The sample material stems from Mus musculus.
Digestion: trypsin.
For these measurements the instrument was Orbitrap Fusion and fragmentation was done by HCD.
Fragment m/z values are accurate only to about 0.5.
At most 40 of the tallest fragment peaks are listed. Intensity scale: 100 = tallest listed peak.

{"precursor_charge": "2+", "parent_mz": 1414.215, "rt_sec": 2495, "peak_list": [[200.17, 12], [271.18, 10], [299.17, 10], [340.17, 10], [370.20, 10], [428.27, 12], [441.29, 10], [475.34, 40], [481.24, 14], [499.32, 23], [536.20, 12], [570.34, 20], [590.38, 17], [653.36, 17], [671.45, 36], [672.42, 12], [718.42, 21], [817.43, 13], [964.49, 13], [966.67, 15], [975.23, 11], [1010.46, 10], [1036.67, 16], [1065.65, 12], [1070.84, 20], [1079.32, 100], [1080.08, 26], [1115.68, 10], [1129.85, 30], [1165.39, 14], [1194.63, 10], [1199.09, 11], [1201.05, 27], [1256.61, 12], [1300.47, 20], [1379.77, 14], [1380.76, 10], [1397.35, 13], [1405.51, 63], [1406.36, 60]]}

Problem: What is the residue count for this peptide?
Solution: It has 26 residues.

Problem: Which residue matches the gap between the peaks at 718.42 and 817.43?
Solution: The gap comes to 99.01. The residue that fits is valine (V), residue mass 99.07.

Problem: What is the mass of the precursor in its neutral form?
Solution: 2826.415 Da, i.e. (m/z − 1.00728) × 2.

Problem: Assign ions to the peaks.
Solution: 475.34 -> y4, 590.38 -> y5, 718.42 -> y6, 817.43 -> y7, 964.49 -> y8, 1065.65 -> y9, 1194.63 -> y10, 1379.77 -> y12, 966.67 -> y17++, 1079.32 -> y19++, 1129.85 -> y20++, 1165.39 -> y21++, 1300.47 -> y24++, 428.27 -> b4, 499.32 -> b5, 570.34 -> b6, 671.45 -> b7, 1010.46 -> b10, 370.20 -> y3-H2O, 481.24 -> b5-H2O, 653.36 -> b7-H2O, 1405.51 -> parent-H2O++, 672.42 -> b7 isotope, 1380.76 -> y12 isotope

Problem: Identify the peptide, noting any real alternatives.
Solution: EVAQAATPQNPVNQGKETFVQDSQLK
Confidence: 0.99

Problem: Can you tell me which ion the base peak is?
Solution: The peak at m/z 1079.32 is assigned to y19++, which represents the last 19 residues (PQNPVNQGKETFVQDSQLK), charge 2+.